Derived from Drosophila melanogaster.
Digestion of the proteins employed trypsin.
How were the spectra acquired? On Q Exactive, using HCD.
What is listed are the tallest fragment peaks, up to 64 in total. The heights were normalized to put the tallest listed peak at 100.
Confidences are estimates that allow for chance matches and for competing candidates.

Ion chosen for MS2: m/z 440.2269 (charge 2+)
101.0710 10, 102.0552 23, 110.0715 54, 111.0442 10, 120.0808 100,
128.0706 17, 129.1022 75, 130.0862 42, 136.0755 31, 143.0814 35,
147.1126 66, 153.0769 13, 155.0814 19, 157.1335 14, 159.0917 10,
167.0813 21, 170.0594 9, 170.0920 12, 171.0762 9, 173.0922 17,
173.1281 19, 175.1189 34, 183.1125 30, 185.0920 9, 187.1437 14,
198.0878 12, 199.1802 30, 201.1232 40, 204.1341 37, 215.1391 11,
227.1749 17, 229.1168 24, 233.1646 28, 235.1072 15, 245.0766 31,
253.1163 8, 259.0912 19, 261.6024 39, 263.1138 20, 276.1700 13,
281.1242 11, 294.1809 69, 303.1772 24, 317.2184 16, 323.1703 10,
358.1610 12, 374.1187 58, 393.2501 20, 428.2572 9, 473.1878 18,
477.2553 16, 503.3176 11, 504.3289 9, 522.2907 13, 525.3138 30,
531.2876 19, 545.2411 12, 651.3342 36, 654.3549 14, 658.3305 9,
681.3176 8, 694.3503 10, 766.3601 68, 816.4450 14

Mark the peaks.
ion	m/z
y1 +K	147.1126
y2 +F	294.1809
y3 +V	393.2501
y4 +E	522.2907
y5 +E	651.3342
y6 +D	766.3601
b2 +LD	229.1168
b3 +E	358.1610
y1-H2O	129.1022
y1-NH3	130.0862
y2-H2O	276.1700
a2	201.1232
internal DEE	374.1187
internal DEEV	473.1878
E immonium	102.0552
F immonium	120.0808

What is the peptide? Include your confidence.
1. LDEEVFK (confidence 99%)

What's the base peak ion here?
The signal at m/z 120.0808 is annotated F immonium: the immonium ion of phenylalanine.

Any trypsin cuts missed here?
Count: 0.

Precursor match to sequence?
The calculated value is m/z 440.2266, and the resulting error is +0.8 ppm.

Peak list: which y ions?
y1, y2, y3, y4, y5 and y6.